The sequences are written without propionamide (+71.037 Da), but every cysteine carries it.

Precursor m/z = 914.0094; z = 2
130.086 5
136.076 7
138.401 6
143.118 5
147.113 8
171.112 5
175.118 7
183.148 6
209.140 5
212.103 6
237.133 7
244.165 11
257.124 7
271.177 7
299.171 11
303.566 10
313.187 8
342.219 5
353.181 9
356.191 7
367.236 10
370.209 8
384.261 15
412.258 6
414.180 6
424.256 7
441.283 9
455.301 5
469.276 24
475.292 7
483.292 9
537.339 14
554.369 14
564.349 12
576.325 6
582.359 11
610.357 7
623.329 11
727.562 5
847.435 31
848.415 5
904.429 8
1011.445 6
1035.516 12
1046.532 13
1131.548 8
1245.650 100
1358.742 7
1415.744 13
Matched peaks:
y(1): 147.113
y(4): 475.292
y(5): 576.325
y(7): 847.435
y(9): 1035.516
y(11): 1245.650
y(11) 2+: 623.329
y(12): 1358.742
y(13): 1415.744
b(2): 171.112
b(5): 412.258
b(6): 469.276
b(7): 582.359
y(1)-NH3: 130.086
b(7)-H2O: 564.349
a(2): 143.118
a(5): 384.261
a(6): 441.283
a(7): 554.369
int. LGAG: 299.171
ID: AVLGAGLPISTPCTTINK
Confidence: almost certain, 99%
Mods: only the fixed ones; Error: +3.9 ppm; Explained intensity: 59%; Bonds covered: 9 of 17; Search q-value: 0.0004; Source protein: Acetyl-CoA acetyltransferase, mitochondrial (ACAT1, Q29RZ0); Position in protein: 102-119; Precursor neutral mass: 1826.004 Da

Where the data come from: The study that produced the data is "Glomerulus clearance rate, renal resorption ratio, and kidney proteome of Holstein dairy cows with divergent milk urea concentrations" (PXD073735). Taxon: Bos taurus. Sample conditions: strain: German Holstein; material: kidney cortex and medulla; medium: total mixed ration, 15% crude protein. Proteolytic enzyme: trypsin. Spectra from Q Exactive HF.